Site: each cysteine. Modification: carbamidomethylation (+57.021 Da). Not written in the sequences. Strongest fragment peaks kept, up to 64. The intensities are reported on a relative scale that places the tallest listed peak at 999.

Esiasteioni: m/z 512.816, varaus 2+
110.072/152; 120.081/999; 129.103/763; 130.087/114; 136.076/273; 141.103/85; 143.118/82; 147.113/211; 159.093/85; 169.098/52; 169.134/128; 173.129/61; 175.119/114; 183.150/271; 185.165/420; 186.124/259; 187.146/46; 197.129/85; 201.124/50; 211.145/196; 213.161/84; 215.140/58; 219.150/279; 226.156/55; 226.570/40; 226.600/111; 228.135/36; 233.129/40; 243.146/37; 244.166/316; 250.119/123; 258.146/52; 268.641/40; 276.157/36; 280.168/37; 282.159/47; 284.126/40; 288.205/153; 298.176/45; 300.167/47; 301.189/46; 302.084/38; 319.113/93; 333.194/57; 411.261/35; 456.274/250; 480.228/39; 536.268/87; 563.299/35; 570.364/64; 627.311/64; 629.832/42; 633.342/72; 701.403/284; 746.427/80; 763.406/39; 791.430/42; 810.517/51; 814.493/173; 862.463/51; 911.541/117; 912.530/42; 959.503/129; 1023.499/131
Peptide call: IPLMAVVGPK [0.99]
PTMs: none | Formula: C48H85N11O11S | Monoisotopic mass: 1023.6151 Da | Intensity explained: 35% | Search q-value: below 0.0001 | Residues the ladder does not order: A5-V7
Fragment assignments: y1-H2O+ 129.103 | y2+ 244.166 | y7+ 701.403 | a2+ 183.150 | y9++ 456.274 | y1+ 147.113 | b2+ 211.145 | y8+ 814.493 | y9+ 911.541 | y1-NH3+ 130.087 | y6+ 570.364 | y2-H2O+ 226.156 | y3+ 301.189

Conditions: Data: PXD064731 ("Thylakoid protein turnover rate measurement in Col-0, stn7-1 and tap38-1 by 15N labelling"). This sample is of Arabidopsis thaliana origin. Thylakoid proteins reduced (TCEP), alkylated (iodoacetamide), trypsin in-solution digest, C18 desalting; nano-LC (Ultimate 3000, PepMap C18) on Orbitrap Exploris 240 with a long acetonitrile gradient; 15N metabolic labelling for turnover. Conditions of this sample: strain: Col-0; genotype: wild type; treatment: 15N metabolic labelling. Proteins were proteolysed with trypsin. Spectra from Orbitrap Exploris 240, fragmentation method HCD.